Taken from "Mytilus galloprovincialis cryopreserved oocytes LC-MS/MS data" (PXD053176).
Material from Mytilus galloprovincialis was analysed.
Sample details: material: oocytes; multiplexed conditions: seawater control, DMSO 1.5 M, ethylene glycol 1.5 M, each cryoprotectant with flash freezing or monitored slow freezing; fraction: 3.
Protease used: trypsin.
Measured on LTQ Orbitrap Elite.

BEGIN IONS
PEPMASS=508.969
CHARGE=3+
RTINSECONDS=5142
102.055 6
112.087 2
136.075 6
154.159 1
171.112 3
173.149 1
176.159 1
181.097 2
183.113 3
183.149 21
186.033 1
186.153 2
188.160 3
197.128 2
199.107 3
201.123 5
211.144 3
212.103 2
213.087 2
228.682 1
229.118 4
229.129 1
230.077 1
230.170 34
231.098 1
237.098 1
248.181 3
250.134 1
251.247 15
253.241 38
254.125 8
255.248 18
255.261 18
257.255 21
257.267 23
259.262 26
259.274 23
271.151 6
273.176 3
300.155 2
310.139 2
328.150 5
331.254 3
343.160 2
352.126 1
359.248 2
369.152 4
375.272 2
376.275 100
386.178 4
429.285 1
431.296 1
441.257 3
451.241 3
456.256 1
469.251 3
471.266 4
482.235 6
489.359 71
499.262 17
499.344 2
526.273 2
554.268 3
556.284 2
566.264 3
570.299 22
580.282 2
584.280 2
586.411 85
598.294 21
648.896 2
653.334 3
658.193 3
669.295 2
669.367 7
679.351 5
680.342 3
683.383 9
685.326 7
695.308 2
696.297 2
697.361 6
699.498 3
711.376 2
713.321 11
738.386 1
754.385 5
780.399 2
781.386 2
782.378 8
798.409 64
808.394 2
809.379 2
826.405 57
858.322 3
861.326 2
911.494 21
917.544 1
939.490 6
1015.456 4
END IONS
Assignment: LDNRPTELPIK[TMT6plex] 0.99
Modifications: a TMT 6/10/11-plex tag on K11
Share of listed intensity explained: 61%
Cleavages seen: 8 of 10
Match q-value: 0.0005
Source protein: VWFD domain-containing protein (MGAL_10B075027, A0A8B6DL53)
Protein's organism: Mytilus galloprovincialis
Neutral mass: 1523.885 Da
Stretches of unproven order: L1-D2, P5-T6
Interpreted peaks: E immonium = 102.055; R-NH3 immonium = 112.087; int. PT-CO = 171.112; int. PT-H2O = 181.097; int. LP-CO = 183.149; int. PT = 199.107; a2 = 201.123; int. LP = 211.144; int. TE-H2O = 213.087; b2 = 229.118; int. DN = 230.077; intact tag = 230.170; int. TE = 231.098; b4^2 = 250.134; int. NR = 271.151; int. PTE-H2O = 310.139; int. PTE = 328.150; b3 = 343.160; y1-NH3 = 359.248; y1 = 376.275; int. DNR = 386.178; int. NRPT = 469.251; a4 = 471.266; b4-NH3 = 482.235; y2 = 489.359; b4 = 499.262; y3 = 586.411; y9^2 = 648.896; a6 = 669.367; b6-H2O = 679.351; b6-NH3 = 680.342; b6 = 697.361; y4 = 699.498; a7 = 798.409; b7-H2O = 808.394; b7-NH3 = 809.379; b7 = 826.405; a8 = 911.494; b8 = 939.490